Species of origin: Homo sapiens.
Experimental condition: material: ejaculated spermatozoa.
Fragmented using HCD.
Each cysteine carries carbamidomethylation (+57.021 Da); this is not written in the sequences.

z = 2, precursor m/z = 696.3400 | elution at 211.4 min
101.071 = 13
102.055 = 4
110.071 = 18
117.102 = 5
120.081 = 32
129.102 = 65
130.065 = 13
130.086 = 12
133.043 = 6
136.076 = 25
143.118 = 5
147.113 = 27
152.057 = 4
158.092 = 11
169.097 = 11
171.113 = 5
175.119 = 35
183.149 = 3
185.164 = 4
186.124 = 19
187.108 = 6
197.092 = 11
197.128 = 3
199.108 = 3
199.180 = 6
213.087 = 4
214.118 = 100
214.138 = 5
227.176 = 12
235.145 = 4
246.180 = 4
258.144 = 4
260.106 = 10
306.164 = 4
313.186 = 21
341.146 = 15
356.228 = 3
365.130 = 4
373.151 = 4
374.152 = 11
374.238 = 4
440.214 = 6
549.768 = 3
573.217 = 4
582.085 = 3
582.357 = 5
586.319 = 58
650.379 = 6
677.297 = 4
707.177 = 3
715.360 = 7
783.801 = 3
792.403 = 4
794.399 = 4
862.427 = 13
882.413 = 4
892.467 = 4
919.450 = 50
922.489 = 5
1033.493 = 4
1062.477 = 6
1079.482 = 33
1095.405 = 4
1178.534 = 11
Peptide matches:
- VNVCGFEPDQVK - 90%
PTMs: only the fixed ones; Formula: C60H94N16O20S; Calculated mass: 1390.6551 Da; Backbone bonds with an ion: 9 of 11; Protein: Outer dense fiber protein 1 (ODF1, Q14990); Species: Homo sapiens; Observed mass: 1390.665 Da; Order taken from the database: V1-N2, P8-D9
Identified fragments: 214.118 b(2) | 129.102 y(1)-H2O | 586.319 y(5) | 919.450 y(8) | 1079.482 y(9) | 120.081 F immonium | 147.113 y(1) | 313.186 b(3) | 186.124 a(2) | 341.146 PDQ internal | 862.427 y(7) | 101.071 Q immonium | 130.086 y(1)-NH3 | 197.092 b(2)-NH3 | 1178.534 y(10) | 260.106 VC internal | 715.360 y(6) | 440.214 PDQV internal | 133.043 C(cam) immonium | 102.055 E immonium | 246.180 y(2) | 213.087 PD internal | 374.238 y(3) | 677.297 b(6) | 356.228 y(3)-H2O